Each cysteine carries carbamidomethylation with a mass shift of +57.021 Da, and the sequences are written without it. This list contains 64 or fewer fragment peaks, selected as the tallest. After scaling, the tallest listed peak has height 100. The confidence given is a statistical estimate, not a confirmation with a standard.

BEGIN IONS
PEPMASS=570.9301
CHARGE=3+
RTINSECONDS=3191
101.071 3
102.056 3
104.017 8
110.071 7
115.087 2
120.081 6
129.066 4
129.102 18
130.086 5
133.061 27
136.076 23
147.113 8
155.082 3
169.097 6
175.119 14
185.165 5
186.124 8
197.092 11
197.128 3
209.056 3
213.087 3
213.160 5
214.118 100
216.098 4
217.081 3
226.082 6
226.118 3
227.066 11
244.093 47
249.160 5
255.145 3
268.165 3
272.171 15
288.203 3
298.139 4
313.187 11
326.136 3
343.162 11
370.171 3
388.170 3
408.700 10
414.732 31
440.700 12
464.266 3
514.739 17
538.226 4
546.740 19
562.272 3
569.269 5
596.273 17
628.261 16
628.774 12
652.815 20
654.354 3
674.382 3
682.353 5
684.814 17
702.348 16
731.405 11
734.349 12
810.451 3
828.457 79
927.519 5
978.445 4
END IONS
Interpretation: DQVIYPDSAEDM[Oxidation]RR
Estimated confidence: probable
Mods: oxidation on M12
Chemical formula: C70H111N21O27S
Calculated monoisotopic mass: 1709.7679 Da
Intensity explained: 34%
Backbone bonds with an ion: 5 of 13
Source protein: ATP-binding cassette sub-family D member 1 (Abcd1, P48410)
Protein positions: 555-568
Taxon: Mus musculus
Residues whose order the peaks leave open: D1-Q2, I4-Y5, P6-D7, S8-R13
Peaks accounted for: 101.071 -> immonium Q | 102.056 -> immonium E | 136.076 -> immonium Y | 175.119 -> y(1) | 216.098 -> a(2) | 226.082 -> b(2)-H2O | 227.066 -> b(2)-NH3 | 244.093 -> b(2) | 326.136 -> b(3)-NH3 | 343.162 -> b(3) | 408.700 -> y(7)-CH4SO^2 | 440.700 -> y(7)^2 | 514.739 -> y(9)-CH4SO^2 | 538.226 -> y(9)-NH3^2 | 546.740 -> y(9)^2 | 652.815 -> y(11)-CH4SO^2 | 684.814 -> y(11)^2 | 702.348 -> y(12)-CH4SO^2 | 734.349 -> y(12)^2
Another precursor seems to contribute: VNVPGSQAQLK (2+, m/z 570.82): 147.113 -> y(1) | 214.118 -> b(2) | 313.187 -> b(3) | 674.382 -> y(6) | 682.353 -> b(7) | 731.405 -> y(7) | 828.457 -> y(8)

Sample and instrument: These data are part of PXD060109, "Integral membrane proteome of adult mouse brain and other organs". Sample from Mus musculus. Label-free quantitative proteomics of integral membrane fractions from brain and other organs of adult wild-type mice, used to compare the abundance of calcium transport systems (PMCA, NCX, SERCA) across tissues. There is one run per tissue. Peptides were generated by digestion with trypsin.